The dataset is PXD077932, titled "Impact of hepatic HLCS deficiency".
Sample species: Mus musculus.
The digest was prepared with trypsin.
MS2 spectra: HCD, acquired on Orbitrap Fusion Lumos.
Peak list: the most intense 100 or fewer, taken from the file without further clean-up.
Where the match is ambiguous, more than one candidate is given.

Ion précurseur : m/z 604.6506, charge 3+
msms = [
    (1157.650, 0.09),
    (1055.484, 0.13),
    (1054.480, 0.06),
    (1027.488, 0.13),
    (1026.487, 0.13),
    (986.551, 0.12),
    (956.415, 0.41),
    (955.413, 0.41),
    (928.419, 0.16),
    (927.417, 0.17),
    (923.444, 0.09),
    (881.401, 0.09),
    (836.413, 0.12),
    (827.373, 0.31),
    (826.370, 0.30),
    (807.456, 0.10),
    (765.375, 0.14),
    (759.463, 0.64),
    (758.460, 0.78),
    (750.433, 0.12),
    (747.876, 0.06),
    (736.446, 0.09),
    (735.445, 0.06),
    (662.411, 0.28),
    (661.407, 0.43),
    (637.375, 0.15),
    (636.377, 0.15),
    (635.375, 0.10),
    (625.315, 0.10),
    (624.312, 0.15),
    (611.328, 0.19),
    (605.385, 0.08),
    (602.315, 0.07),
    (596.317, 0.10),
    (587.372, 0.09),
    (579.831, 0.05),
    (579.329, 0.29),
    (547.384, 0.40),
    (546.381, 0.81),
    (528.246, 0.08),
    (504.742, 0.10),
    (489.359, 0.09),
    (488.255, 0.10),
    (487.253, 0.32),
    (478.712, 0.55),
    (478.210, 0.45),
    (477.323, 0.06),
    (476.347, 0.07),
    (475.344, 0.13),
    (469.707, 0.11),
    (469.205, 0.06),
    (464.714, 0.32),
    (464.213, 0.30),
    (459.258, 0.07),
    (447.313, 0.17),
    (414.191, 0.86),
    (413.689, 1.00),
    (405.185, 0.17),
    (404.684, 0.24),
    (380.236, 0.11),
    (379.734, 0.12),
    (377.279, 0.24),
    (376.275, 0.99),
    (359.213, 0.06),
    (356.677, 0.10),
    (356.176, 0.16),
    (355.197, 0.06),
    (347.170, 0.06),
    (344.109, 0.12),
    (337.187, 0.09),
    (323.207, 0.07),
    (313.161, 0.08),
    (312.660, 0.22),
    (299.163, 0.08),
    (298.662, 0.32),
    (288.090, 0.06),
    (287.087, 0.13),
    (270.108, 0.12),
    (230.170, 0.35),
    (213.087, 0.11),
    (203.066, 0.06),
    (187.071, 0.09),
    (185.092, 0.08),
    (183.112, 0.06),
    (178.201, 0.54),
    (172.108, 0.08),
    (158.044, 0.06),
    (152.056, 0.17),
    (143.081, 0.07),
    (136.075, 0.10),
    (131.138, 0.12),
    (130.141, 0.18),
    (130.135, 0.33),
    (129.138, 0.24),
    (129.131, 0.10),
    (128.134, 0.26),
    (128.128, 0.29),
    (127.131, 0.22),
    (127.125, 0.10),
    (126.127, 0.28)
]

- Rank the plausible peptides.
  (+229.16)-PC(+57.02)HSDEVPDGIK(+229.16)
Match probability: 0.99
Other candidates: none in contention

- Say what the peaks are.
  413.689 [b5++]; 376.275 [y1]; 414.191 [b5++ 13C]; 546.381 [y3]; 758.460 [y5]; 759.463 [y5 13C]; 478.210 [b6++]; 661.407 [y4]; 955.413 [b6]; 956.415 [b6 13C]; 547.384 [y3 13C]; 230.170 [whole tag]; 130.135 [tag reporter]; 487.253 [b2]; 827.373 [b5 13C]; 826.370 [b5]; 128.128 [tag reporter]; 662.411 [y4 13C]; 126.127 [tag reporter]; 128.134 [tag reporter]; 377.279 [y1 13C]; 404.684 [b5-H2O++]; 129.138 [tag reporter]; 127.131 [tag reporter]; 312.660 [b3++]; 130.141 [tag reporter]; 927.417 [a6]; 405.185 [b5-H2O++ 13C]; 928.419 [a6 13C]; 356.176 [b4++]; 624.312 [b3]; 1026.487 [a7]; 1027.488 [a7 13C]; 270.108 [PDG internal]; 379.734 [y5++]; 131.138 [tag reporter]; 213.087 [PD internal]; 380.236 [y5++ 13C]; 129.131 [tag reporter]; 127.125 [tag reporter]; 596.317 [a3]; 625.315 [b3 13C]; 488.255 [b2 13C]; 356.677 [b4++ 13C]; 489.359 [y2]; 313.161 [b3++ 13C]; 185.092 [PD-CO internal]; 459.258 [a2]; 203.066 [SD internal]; 347.170 [b4-H2O++]; 1054.480 [b7]; 469.205 [b6-H2O++]

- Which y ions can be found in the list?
  y1, y2, y3, y4 and y5.